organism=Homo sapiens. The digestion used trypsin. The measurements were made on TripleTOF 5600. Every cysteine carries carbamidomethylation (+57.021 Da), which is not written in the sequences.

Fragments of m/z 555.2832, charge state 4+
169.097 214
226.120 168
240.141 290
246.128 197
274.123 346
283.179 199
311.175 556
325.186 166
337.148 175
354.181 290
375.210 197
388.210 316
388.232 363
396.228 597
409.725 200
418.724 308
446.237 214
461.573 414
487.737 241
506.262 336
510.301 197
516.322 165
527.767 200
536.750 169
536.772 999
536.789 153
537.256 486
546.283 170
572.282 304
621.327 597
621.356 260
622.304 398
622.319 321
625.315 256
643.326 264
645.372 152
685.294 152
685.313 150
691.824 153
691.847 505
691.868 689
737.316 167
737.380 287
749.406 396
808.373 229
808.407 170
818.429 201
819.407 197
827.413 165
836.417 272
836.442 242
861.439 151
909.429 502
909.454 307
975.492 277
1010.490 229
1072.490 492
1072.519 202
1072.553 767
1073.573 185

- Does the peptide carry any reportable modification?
  No modifications to list.

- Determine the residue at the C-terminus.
  K, lysine.

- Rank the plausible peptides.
  APVQPQQSPAAAPGGTDEKPSGK
Probability correct: 0.99

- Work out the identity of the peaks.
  [(516.322, "y5"), (645.372, "y6 +E"), (861.439, "y8 +TD"), (975.492, "y10 +GG"), (1072.519, "y11 +P"), (536.772, "y11 2+"), (572.282, "y12 2+ +A"), (643.326, "y14 2+ +AA"), (691.847, "y15 2+ +P"), (461.573, "y15 3+"), (169.097, "b2 +AP"), (396.228, "b4 +VQ"), (621.327, "b6 +PQ"), (749.406, "b7 +Q"), (836.417, "b8 +S"), (527.767, "y11-H2O 2+"), (818.429, "b8-H2O"), (819.407, "b8-NH3"), (226.120, "internal-APG"), (311.175, "internal-PAAA"), (354.181, "internal-QPQ")]